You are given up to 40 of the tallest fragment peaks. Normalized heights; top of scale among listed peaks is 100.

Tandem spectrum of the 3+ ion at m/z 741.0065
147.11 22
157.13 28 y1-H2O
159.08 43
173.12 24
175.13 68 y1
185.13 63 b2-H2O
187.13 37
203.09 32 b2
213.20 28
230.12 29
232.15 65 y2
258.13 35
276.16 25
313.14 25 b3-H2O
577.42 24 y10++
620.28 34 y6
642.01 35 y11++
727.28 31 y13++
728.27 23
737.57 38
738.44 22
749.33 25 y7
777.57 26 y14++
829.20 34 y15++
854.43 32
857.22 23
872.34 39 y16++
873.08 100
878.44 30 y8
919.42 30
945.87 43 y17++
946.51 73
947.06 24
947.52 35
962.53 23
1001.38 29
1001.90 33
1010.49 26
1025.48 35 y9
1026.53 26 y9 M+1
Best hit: TTQFSCTLGEKFEETTADGR
How sure: 99%
Order taken from the database: L8-G9, T15-D18

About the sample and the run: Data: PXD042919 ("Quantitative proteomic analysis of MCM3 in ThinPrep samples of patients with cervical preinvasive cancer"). Species sampled: Homo sapiens. Sample conditions: material: cervical cytology cells (ThinPrep liquid-based sample); method: Orbitrap Fusion Lumos, DDA. Digestion of the proteins employed trypsin. Low-resolution MS/MS; allow 0.5 m/z on fragment masses.